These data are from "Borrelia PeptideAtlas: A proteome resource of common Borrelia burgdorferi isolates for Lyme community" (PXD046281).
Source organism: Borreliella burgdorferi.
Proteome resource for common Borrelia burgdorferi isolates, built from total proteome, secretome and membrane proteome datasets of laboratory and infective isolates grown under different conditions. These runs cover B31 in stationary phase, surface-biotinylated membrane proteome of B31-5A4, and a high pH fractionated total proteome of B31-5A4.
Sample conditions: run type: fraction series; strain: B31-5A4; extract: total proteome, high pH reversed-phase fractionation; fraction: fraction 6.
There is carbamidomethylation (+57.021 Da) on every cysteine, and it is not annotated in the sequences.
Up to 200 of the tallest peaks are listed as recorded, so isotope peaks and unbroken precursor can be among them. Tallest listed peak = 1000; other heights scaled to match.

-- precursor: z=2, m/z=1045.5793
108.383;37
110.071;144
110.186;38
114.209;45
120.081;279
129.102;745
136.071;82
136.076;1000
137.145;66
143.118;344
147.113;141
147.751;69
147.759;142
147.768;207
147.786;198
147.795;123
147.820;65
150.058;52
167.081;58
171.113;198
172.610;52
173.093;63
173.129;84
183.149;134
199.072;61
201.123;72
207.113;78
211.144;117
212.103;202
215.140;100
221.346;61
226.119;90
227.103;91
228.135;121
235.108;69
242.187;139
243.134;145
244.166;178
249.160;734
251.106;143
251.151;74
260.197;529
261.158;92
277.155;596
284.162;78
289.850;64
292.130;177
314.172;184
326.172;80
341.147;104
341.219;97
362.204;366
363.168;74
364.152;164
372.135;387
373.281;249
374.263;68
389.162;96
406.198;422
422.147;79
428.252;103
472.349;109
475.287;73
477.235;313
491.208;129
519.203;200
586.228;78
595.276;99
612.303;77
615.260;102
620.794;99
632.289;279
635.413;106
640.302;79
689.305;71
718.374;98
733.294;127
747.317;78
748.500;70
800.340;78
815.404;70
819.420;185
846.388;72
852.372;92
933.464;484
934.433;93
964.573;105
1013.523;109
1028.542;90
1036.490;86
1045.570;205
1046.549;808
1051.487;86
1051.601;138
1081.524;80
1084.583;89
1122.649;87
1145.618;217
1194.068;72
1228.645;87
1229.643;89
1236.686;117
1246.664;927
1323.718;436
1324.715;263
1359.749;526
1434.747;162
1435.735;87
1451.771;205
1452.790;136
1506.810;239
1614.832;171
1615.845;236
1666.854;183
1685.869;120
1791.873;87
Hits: none found